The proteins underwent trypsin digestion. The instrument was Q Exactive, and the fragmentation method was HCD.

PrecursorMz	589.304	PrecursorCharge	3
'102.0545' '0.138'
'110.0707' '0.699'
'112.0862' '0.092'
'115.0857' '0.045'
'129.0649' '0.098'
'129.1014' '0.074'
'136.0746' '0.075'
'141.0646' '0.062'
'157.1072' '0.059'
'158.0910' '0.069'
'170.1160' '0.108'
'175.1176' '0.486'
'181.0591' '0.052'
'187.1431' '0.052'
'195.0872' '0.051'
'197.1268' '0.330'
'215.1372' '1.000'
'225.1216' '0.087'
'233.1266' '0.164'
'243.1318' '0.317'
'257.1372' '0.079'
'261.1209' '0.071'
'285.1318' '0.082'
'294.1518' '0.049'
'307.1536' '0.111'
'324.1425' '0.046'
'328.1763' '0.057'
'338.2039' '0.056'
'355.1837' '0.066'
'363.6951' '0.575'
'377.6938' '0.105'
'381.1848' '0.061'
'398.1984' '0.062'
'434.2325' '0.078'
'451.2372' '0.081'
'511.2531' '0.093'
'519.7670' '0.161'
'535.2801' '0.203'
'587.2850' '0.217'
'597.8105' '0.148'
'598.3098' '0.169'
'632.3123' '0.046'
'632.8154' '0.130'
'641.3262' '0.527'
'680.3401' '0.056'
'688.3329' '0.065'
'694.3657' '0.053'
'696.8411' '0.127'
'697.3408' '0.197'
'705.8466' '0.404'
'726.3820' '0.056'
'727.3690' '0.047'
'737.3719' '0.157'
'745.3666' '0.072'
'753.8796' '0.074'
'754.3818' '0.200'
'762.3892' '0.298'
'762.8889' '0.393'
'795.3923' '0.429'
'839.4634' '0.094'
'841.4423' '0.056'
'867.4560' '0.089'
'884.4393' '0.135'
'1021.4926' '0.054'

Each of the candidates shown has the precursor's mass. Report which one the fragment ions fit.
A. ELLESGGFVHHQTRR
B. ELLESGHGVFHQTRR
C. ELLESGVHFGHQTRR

Choice C, ELLESGVHFGHQTRR. Matched b and y ions: 6 for A, 6 for B and 8 for C.

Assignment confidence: 99%
Peak annotations: 215.1372 -> a2, 110.0707 -> imm(H), 641.3262 -> y11^2, 175.1176 -> y1, 705.8466 -> y12^2, 762.8889 -> y13^2 iso1, 243.1318 -> b2, 762.3892 -> y13^2, 697.3408 -> y12-H2O^2 iso1, 598.3098 -> y10^2 iso1, 519.7670 -> y8^2, 737.3719 -> y6-NH3, 597.8105 -> y10^2, 102.0545 -> a1, 884.4393 -> y7-NH3, 632.8154 -> y11-NH3^2, 696.8411 -> y12-H2O^2, 511.2531 -> y8-NH3^2, 112.0862 -> imm(R-NH3), 225.1216 -> b2-H2O, 285.1318 -> int. HF, 451.2372 -> y7^2, 257.1372 -> int. HF-CO, 753.8796 -> y13-NH3^2, 158.0910 -> y1-NH3, 381.1848 -> int. SGVH, 157.1072 -> y1-H2O, 338.2039 -> b3-H2O, 1021.4926 -> y8-NH3, 195.0872 -> int. GH, 294.1518 -> int. GVH